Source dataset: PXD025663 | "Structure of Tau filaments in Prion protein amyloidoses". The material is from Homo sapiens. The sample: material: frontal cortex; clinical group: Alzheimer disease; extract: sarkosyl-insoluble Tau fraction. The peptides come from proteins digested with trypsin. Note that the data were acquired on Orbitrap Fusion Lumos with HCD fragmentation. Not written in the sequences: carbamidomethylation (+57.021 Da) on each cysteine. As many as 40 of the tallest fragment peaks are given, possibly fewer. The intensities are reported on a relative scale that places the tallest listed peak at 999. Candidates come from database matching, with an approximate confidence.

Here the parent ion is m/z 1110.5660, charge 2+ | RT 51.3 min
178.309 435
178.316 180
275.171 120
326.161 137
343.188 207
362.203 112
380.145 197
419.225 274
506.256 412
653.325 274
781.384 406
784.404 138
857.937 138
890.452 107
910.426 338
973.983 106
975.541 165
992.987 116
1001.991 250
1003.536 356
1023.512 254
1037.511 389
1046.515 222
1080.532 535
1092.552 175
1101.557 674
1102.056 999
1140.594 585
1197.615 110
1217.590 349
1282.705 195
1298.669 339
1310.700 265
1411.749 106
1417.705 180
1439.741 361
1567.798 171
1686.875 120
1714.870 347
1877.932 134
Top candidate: WRYPSLSLHGIEGAFSGSGAK [almost certain, 99%]
Theoretical neutral mass: 2219.1124 Da; Precursor error: +2.3 ppm; Taxon: Homo sapiens; Stretches of unproven order: W1-R2, P4-L6, G13-A14
Annotated peaks:
- 275.171: y3
- 326.161: b2-NH3
- 343.188: b2
- 362.203: y4
- 419.225: y5
- 506.256: b3
- 653.325: y7
- 781.384: y9
- 784.404: b14^2
- 857.937: b15^2
- 890.452: b7
- 910.426: y10
- 975.541: a8
- 992.987: b19-H2O^2
- 1001.991: b19^2
- 1003.536: b8
- 1023.512: y11
- 1037.511: b20^2
- 1080.532: y12
- 1101.557: parent-H2O^2
- 1102.056: parent-NH3^2
- 1140.594: b9
- 1197.615: b10
- 1217.590: y13
- 1282.705: a11
- 1310.700: b11
- 1411.749: a12
- 1417.705: y15
- 1439.741: b12
- 1567.798: b14
- 1686.875: a15
- 1714.870: b15
- 1877.932: y19